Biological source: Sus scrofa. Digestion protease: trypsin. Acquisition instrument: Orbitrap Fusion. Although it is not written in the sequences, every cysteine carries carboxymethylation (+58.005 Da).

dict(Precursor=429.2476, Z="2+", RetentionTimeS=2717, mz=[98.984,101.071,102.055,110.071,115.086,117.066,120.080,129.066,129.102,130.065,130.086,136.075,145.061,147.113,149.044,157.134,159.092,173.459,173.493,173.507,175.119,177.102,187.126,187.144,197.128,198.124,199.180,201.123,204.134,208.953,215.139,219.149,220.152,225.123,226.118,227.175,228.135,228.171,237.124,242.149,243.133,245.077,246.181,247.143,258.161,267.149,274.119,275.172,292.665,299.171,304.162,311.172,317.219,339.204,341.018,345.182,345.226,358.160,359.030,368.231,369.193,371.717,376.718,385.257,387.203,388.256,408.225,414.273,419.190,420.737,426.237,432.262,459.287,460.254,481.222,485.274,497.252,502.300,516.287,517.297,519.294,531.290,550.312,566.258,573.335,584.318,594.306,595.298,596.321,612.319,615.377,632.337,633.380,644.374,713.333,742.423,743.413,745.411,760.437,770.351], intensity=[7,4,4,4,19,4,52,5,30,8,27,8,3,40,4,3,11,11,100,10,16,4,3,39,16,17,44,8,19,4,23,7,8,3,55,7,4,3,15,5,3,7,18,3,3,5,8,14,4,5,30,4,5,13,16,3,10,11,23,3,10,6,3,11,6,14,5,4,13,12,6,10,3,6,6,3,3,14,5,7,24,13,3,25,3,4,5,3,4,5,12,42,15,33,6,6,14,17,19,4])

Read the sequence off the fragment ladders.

The precursor, m/z 429.2476 with charge state 2+, has neutral mass 856.481 Da.

Take water plus a proton (19.018) as the start and read the y series from the C-terminus:
y1 147.113: +128.095 = K
y2 246.181: +99.068 = V
y3 432.262: +186.081 = W
y4 519.294: +87.032 = S
y6 760.437: +241.143 = a mass that would fit L/I + Q
The last y ion falls 97.05 short of MH+, which corresponds to P

b ladder, starting at 1.007 for a proton, read from the N-terminus:
b2 226.118: +225.111 = a mass that would fit P + Q
b3 339.204: +113.086 = L/I
b4 426.237: +87.033 = S
b5 612.319: +186.082 = W
Interval from the last b ion to the full peptide (MH+ less H2O): 227.16 = a mass that would fit K + V

Given the precursor mass, the b ion at 226.118 and the y ion at 760.437 break bonds that are 128.06 apart: Q

PQISWVK is the matched peptide, and its calculated mass is 856.481 Da. These steps cannot tell L from I.

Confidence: 99%
Fragment annotation: imm. Q = 101.071; y1-H2O = 129.102; y1-NH3 = 130.086; y1 = 147.113; imm. W = 159.092; a2 = 198.124; b2 = 226.118; y2-H2O = 228.171; y2 = 246.181; b3 = 339.204; internal ISW-H2O = 369.193; y6-H2O++ = 371.717; internal ISW = 387.203; b4-H2O = 408.225; precursor-NH3++ = 420.737; b4 = 426.237; y3 = 432.262; y4 = 519.294; a5 = 584.318; b5-H2O = 594.306; b5 = 612.319; y6-H2O = 742.423; y6-NH3 = 743.413; y6 = 760.437